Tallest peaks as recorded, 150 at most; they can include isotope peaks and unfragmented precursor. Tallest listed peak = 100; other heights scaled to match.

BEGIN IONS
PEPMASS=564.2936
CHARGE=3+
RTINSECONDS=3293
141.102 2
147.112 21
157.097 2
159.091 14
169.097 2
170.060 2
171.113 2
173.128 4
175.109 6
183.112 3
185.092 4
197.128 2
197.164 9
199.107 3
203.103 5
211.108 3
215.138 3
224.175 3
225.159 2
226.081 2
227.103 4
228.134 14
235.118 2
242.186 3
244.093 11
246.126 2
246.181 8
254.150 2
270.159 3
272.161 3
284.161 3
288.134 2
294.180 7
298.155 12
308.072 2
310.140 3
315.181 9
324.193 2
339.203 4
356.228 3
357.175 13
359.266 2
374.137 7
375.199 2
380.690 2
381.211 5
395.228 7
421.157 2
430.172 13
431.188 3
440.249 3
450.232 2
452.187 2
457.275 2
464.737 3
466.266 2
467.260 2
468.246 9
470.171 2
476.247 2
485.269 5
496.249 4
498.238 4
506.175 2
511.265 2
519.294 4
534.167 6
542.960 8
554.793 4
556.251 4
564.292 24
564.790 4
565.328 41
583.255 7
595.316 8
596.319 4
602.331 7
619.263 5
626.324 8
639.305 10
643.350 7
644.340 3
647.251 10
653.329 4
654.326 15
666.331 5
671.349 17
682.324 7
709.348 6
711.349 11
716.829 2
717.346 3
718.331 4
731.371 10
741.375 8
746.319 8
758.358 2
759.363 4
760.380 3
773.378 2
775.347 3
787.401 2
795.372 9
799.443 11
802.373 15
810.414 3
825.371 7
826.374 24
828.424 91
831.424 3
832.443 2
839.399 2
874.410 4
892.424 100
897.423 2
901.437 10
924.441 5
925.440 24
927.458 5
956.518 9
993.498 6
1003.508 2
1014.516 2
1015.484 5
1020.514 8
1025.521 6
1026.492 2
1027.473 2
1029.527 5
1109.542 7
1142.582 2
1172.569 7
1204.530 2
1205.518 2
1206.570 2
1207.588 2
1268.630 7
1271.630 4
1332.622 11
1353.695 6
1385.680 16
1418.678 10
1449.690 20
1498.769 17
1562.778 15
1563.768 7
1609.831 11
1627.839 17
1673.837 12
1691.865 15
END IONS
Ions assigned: 147.11 is y1, 246.18 is y2, 359.27 is y3, 519.29 is y4, 666.33 is y5, 795.37 is y6, 892.42 is y7, 1020.51 is y8, 1449.69 is y11, 1562.78 is y12, 242.19 is b2, 356.23 is b3, 485.27 is b4, 671.35 is b5, 799.44 is b6, 1172.57 is b9, 602.33 is y5-CH4SO, 731.37 is y6-CH4SO, 828.42 is y7-CH4SO, 874.41 is y7-H2O, 956.52 is y8-CH4SO, 1385.68 is y11-CH4SO, 716.83 is y11-NH3 2+, 1498.77 is y12-CH4SO, 773.38 is y12-NH3 2+, 224.18 is b2-H2O, 225.16 is b2-NH3, 339.20 is b3-NH3, 467.26 is b4-H2O, 468.25 is b4-NH3, 654.33 is b5-NH3, 457.28 is a4, 643.35 is a5, 542.96 is parent-CH4SO 3+, 564.29 is parent 3+, 357.18 is internal LNE, 374.14 is internal PEM[Oxidation], 421.16 is internal M[Oxidation]C[Carbamidomethyl]L, 430.17 is internal NEW, 534.17 is internal PEM[Oxidation]C[Carbamidomethyl], 647.25 is internal PEM[Oxidation]C[Carbamidomethyl]L, 746.32 is internal PEM[Oxidation]C[Carbamidomethyl]LV, 159.09 is imm(W), 1563.77 is y12 isotope
Best match: KLNEWKPEM[Oxidation]C[Carbamidomethyl]LVK
Confidence: 99%
Theoretical neutral mass: 1689.8582 Da
Measured neutral mass: 1689.859 Da
Residues whose order the peaks leave open: none

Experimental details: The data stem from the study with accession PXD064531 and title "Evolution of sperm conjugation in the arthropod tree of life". The sample: organism: Cuerna striata; material: spermatostyles (pooled from several males); extract: SDS-PAGE gel slice, in-gel tryptic digest; fraction: gel slice 3. Protease: trypsin. Acquisition instrument: Orbitrap Fusion Lumos.